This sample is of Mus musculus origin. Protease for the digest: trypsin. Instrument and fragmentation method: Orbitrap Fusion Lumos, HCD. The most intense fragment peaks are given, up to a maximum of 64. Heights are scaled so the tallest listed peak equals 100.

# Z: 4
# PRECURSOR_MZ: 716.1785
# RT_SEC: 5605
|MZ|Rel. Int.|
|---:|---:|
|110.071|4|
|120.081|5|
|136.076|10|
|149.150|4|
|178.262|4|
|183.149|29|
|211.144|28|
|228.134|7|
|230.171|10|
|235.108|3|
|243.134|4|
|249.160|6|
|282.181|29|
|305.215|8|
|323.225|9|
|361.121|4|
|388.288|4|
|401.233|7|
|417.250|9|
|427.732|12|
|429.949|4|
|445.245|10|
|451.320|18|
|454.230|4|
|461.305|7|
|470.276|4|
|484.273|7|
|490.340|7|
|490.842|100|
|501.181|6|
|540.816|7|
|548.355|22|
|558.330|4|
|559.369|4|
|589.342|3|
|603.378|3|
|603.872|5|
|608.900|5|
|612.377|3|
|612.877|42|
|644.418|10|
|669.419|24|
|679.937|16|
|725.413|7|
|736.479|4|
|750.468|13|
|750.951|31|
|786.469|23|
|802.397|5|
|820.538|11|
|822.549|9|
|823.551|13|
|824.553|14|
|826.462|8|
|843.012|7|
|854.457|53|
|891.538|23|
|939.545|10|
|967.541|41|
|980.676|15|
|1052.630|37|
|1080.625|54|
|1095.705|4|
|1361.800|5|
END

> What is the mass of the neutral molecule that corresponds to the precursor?
2860.685 Da; that is (m/z − 1.00728) times 4.

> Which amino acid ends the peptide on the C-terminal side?
The residue is lysine (K).

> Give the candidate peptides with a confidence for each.
  MLRPLNELLPLAYIEDPK(+304.21)K(+304.21) - very strong

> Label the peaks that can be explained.
immonium Y: 136.076
int(PL-CO): 183.149
int(PL): 211.144
int(LN): 228.134
int(AY): 235.108
int(EL): 243.134
int(PLA): 282.181
cleaved tag: 305.215
b3: 401.233
b7++: 427.732
int(PLAY): 445.245
y1: 451.320
int(PLNE): 454.230
b8++: 484.273
y3++: 490.842
b9++: 540.816
y4++: 548.355
int(PLAYI): 558.330
b10++: 589.342
y5-H2O++: 603.872
y5++: 612.877
y6++: 669.419
b6: 725.413
y7++: 750.951
y8++: 786.469
a7: 826.462
y9++: 843.012
b7: 854.457
y10++: 891.538
a8: 939.545
b8: 967.541
y3: 980.676
a9: 1052.630
b9: 1080.625
y4: 1095.705
b12: 1361.800

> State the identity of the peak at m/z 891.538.
m/z 891.538: y10++, the last 10 residues (PLAYIEDPKK), charge 2+.

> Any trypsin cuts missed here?
1 altogether: after K18.

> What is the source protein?
Murinoglobulin-1 (Mug1, P28665), residues 154 to 172.

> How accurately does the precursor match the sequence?
The computed m/z is 716.1759; the error is therefore +3.6 ppm.